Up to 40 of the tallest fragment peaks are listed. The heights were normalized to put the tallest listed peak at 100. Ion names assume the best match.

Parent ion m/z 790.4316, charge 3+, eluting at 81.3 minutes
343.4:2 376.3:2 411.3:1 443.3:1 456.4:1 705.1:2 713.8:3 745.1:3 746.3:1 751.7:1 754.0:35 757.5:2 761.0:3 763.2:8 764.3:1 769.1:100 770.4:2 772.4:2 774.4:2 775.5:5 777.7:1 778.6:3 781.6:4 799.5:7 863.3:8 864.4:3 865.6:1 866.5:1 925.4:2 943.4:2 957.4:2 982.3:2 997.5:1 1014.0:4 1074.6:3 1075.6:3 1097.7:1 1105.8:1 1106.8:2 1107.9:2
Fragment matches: y11++ 713.8, y12++ +E 778.6, y16++ 957.4, y17++ +I 1014.0, b7 943.4, b12++ 754.0, b12-H2O++ 745.1, y6 or y14++ 863.3
Possible sequences:
1. [+229.1629]-LITSVAEVVNNDPM[+15.9949]VGSK[+229.1629] with a sodium ion in place of a proton (+21.982 Da) (unlocalised), probability 0.40
Measured neutral mass: 2368.273 Da

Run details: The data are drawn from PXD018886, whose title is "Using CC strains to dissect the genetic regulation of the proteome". Origin (species): Mus musculus. Liver proteomes from male and female mice of 58 Collaborative Cross inbred strains were profiled to study genetic and sex regulation of protein abundance and map protein QTLs. Samples were multiplexed in twelve TMT11plex sets with a pooled reference channel, each fractionated before LC-MS/MS. Sample conditions: material: liver; strain: Collaborative Cross inbred strains (mixed); mixed: 10 Collaborative Cross mice of both sexes plus pooled reference channel. Enzyme used for proteolysis: trypsin. Fragment spectra were generated by CID and measured on Orbitrap Fusion Lumos. Fragment m/z values are accurate only to about 0.5.